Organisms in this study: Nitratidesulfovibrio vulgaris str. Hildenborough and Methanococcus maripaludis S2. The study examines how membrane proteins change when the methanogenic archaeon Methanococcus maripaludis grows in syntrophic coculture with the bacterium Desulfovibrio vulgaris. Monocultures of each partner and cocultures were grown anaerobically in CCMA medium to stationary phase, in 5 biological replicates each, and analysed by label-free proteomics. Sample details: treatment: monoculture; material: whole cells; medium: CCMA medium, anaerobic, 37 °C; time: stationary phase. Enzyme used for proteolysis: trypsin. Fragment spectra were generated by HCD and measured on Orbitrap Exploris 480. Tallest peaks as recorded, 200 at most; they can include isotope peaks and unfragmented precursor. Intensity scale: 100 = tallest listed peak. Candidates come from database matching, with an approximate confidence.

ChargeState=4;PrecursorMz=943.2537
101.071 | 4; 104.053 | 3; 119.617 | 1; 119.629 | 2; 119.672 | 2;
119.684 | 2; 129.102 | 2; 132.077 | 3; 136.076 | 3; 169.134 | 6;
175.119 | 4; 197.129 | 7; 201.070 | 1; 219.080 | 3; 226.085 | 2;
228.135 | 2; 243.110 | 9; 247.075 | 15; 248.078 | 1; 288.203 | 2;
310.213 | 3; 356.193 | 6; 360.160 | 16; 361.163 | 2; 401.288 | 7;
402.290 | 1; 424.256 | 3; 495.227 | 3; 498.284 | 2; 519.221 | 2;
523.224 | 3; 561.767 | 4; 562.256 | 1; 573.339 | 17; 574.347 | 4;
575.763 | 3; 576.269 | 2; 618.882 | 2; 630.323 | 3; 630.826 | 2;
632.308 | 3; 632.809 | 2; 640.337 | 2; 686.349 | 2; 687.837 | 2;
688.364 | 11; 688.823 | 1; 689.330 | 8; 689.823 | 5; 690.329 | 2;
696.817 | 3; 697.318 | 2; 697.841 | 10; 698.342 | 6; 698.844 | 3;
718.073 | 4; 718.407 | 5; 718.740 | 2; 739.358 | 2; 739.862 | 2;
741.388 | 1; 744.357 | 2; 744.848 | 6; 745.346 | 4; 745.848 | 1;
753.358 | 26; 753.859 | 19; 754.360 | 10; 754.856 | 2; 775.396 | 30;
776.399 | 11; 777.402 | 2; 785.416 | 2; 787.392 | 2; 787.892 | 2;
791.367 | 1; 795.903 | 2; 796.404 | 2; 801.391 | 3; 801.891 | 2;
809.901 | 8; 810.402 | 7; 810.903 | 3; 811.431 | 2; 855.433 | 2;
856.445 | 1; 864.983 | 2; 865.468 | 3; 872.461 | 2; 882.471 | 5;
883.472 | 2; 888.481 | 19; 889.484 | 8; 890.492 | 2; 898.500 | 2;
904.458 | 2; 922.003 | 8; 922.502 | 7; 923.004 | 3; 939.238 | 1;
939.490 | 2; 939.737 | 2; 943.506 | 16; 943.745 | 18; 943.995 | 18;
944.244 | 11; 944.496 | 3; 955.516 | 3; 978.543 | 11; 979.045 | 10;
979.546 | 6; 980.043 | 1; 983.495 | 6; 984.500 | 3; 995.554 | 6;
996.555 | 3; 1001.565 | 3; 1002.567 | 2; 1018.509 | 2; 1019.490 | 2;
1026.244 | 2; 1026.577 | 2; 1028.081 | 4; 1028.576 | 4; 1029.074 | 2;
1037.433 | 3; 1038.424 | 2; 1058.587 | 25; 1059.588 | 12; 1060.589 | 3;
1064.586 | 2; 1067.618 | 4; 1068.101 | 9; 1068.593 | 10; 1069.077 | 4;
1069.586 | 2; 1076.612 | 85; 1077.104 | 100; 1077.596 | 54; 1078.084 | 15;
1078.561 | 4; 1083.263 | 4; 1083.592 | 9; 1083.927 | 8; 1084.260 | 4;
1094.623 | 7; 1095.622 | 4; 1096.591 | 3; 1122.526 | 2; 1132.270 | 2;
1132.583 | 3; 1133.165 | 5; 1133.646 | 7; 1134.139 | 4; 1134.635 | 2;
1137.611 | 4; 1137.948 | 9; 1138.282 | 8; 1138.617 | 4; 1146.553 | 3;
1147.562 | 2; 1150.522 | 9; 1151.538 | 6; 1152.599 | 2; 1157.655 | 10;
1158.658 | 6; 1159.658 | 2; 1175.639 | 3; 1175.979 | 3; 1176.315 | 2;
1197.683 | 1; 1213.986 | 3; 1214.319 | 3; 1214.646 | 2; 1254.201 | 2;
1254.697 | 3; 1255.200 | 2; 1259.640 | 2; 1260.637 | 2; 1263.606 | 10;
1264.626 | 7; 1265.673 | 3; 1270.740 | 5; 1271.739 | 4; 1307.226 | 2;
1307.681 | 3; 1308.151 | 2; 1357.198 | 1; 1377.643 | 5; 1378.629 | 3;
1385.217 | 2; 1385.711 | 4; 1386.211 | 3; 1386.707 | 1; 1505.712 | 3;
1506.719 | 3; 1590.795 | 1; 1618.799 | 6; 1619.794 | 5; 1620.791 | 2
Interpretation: MDLYGDGREIINQLPVINSENKLVGILSDGDILR (almost certain)
Elemental formula: C164H273N45O54S; Precursor mass error: +3.6 ppm; Matched intensity: 58%; Bonds covered: 24 of 33
Explained peaks:
- imm. Q, 101.07
- imm. M, 104.05
- imm. Y, 136.08
- int PV-CO, 169.13
- y(1), 175.12
- int PV, 197.13
- a(2), 219.08
- int IN, 228.14
- int NQ, 243.11
- b(2), 247.08
- b(2) M+1, 248.08
- y(2), 288.20
- int LPV, 310.21
- int INQ, 356.19
- b(3), 360.16
- b(3) M+1, 361.16
- y(3), 401.29
- y(3) M+1, 402.29
- int PVIN, 424.26
- a(4), 495.23
- b(9)^2, 519.22
- b(4), 523.22
- y(5), 573.34
- y(5) M+1, 574.35
- b(10)^2, 575.76
- b(10)^2 M+1, 576.27
- b(11)^2, 632.31
- b(11)^2 M+1, 632.81
- int PVINSE, 640.34
- y(6), 688.36
- b(12)^2, 689.33
- y(20)^3, 718.07
- y(20)^3 M+1, 718.41
- y(20)^3 M+2, 718.74
- b(13)-H2O^2, 744.36
- b(13)-NH3^2, 744.85
- b(13)-NH3^2 M+1, 745.35
- b(13)-NH3^2 M+2, 745.85
- b(13)^2, 753.36
- b(13)^2 M+1, 753.86
- b(13)^2 M+2, 754.36
- b(13)^2 M+3, 754.86
- y(7), 775.40
- y(7) M+1, 776.40
- y(7) M+2, 777.40
- b(14)-NH3^2, 801.39
- b(14)-NH3^2 M+1, 801.89
- b(14)^2, 809.90
- b(14)^2 M+1, 810.40
- b(14)^2 M+2, 810.90
- y(16)^2, 864.98
- y(8), 888.48
- y(8) M+1, 889.48
- y(8) M+2, 890.49
- y(17)^2, 922.00
- y(17)^2 M+1, 922.50
- y(17)^2 M+2, 923.00
- y(18)^2, 978.54
- y(18)^2 M+1, 979.05
- y(18)^2 M+2, 979.55
- y(18)^2 M+3, 980.04
- y(9), 1001.57
- y(9) M+1, 1002.57
- y(19)^2, 1028.08
- y(19)^2 M+1, 1028.58
- y(19)^2 M+2, 1029.07
- b(9), 1037.43
- y(10), 1058.59
- y(10) M+1, 1059.59
- y(10) M+2, 1060.59
- y(20)-NH3^2, 1068.10
- y(20)^2, 1076.61
- y(30)^3, 1083.26
- y(30)^3 M+1, 1083.59
- y(30)^3 M+2, 1083.93
- y(30)^3 M+3, 1084.26
- a(10), 1122.53
- y(31)^3, 1137.61
- y(31)^3 M+1, 1137.95
- y(31)^3 M+2, 1138.28
- y(31)^3 M+3, 1138.62
- b(10), 1150.52
- y(11), 1157.66
- y(11) M+1, 1158.66
- y(11) M+2, 1159.66
- y(23)^2, 1254.20
- y(23)^2 M+1, 1254.70
- y(23)^2 M+2, 1255.20
- b(11), 1263.61
- y(12), 1270.74
- y(12) M+1, 1271.74
- b(12), 1377.64
- b(25)^2, 1385.22
- b(25)^2 M+1, 1385.71
- b(25)^2 M+2, 1386.21
- b(25)^2 M+3, 1386.71
- b(13), 1505.71
- b(13) M+1, 1506.72
- a(14), 1590.80
- b(14), 1618.80
- b(14) M+1, 1619.79
- b(14) M+2, 1620.79